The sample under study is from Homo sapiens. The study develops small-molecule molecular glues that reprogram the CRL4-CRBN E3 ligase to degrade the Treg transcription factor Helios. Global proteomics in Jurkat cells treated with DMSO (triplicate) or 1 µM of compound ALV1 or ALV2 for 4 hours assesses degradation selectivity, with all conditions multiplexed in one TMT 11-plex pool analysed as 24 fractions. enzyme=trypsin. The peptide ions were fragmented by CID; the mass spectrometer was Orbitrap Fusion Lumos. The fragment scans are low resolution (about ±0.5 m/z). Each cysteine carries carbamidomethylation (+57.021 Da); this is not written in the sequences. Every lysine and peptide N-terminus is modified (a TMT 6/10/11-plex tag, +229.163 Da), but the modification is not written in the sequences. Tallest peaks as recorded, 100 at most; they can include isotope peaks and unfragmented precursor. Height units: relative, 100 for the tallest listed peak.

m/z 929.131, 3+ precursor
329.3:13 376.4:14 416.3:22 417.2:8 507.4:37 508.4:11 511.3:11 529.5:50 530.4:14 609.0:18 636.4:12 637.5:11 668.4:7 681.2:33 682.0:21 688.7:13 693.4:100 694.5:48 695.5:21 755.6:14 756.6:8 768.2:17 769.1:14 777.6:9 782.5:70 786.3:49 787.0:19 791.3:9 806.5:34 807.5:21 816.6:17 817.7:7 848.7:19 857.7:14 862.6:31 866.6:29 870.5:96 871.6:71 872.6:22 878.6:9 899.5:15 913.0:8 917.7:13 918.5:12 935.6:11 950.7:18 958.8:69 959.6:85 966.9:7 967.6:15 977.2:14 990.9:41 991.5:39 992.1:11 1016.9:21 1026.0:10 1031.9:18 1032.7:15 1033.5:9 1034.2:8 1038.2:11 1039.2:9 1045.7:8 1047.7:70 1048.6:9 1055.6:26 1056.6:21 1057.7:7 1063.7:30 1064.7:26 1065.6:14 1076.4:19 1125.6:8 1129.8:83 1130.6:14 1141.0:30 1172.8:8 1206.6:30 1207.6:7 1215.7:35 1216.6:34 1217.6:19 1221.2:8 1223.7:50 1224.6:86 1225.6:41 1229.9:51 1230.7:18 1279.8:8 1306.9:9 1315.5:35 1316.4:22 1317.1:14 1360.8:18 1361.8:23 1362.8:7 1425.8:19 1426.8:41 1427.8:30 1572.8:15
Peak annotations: 329.3 -> b(1) | 376.4 -> y(1) | 416.3 -> b(2) | 417.2 -> b(2)+i | 507.4 -> y(2) | 508.4 -> y(2)+i | 529.5 -> b(3) | 530.4 -> b(3)+i | 636.4 -> y(3) | 681.2 -> y(9)^2 | 693.4 -> y(4) | 694.5 -> y(4)+i | 755.6 -> b(5) | 756.6 -> b(5)+i | 786.3 -> y(11)^2 | 806.5 -> y(5) | 807.5 -> y(5)+i | 870.5 -> b(6) | 958.8 -> y(14)^2 | 990.9 -> b(15)^2 | 1038.2 -> b(16)-H2O^2 | 1045.7 -> y(7)-H2O | 1055.6 -> b(8) | 1056.6 -> b(8)+i | 1063.7 -> y(7) | 1206.6 -> y(8)-NH3 | 1207.6 -> y(8)-NH3+i | 1215.7 -> b(9) | 1216.6 -> b(9)+i | 1223.7 -> y(8) | 1360.8 -> y(9) | 1425.8 -> b(11)
Proposed peptide: VSLPEDGQCPLHCEQIGEMK (99%)
Calculated mass: 2784.3651 Da; Intensity explained: 39%; Source protein: CDK5 regulatory subunit-associated protein 2 (CDK5RAP2, Q96SN8); Location: 1803-1822